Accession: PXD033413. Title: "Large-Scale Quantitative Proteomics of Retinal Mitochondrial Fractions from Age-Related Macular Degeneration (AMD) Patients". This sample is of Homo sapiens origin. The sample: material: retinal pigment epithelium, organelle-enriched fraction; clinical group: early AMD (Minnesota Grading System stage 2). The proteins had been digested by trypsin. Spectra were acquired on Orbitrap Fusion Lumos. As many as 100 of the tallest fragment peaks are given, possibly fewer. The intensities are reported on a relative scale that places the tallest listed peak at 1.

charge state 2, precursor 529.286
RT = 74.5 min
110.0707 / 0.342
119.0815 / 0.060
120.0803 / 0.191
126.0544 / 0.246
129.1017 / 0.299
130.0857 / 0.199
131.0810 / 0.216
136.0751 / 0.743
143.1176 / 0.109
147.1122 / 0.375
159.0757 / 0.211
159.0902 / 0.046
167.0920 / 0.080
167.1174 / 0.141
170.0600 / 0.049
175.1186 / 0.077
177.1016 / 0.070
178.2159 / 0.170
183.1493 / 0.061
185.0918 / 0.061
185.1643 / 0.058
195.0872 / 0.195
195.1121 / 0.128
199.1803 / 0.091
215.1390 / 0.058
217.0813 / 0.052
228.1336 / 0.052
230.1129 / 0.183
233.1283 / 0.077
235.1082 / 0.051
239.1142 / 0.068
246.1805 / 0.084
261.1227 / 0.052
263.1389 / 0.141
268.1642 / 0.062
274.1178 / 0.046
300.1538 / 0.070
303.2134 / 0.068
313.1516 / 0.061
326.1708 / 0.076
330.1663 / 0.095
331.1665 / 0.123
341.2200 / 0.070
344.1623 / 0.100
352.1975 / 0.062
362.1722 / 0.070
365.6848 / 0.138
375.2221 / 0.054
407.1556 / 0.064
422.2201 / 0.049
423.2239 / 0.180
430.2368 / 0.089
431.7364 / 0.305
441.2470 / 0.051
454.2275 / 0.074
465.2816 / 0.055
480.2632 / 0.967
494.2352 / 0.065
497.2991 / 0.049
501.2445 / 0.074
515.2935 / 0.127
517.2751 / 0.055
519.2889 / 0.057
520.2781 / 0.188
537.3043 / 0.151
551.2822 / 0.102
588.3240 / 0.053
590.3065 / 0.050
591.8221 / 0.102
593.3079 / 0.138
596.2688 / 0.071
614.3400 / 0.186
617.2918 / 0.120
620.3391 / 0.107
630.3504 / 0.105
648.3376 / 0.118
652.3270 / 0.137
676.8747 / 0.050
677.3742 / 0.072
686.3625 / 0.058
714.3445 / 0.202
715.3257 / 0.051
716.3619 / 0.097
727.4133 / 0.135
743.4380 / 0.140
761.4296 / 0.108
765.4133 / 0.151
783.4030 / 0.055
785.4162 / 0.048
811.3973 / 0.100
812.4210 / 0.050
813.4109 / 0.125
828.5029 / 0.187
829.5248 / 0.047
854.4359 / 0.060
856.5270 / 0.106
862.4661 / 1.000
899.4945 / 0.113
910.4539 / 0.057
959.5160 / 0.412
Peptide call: SAATLITHPF, probability 0.80; or another sequence or form, probability 0.20
Peaks accounted for: imm H 110.0707, imm F 120.0803, a2 131.0810, b2 159.0757, b3 230.1129, y2 263.1389, b4-H2O 313.1516, y8-H2O²⁺ 441.2470, y4 501.2445, parent-H2O²⁺ 520.2781, y6 727.4133, y8 899.4945